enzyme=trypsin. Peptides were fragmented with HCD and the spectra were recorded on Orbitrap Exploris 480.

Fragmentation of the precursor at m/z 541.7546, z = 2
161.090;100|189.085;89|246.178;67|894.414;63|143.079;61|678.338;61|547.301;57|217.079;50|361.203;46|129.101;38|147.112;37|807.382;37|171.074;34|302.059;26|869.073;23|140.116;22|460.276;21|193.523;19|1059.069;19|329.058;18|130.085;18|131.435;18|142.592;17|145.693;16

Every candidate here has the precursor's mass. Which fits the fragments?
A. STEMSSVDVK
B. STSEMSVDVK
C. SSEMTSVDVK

Answer: B
The b and y ions that match come to 7 for A, 9 for B and 5 for C.

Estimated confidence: very high
Assignments:
- y1-H2O, 129.101
- y1-NH3, 130.085
- y1, 147.112
- a2, 161.090
- b2-H2O, 171.074
- b2, 189.085
- int. SE, 217.079
- y2, 246.178
- y3, 361.203
- y4, 460.276
- y5, 547.301
- y6, 678.338
- y7, 807.382
- y8, 894.414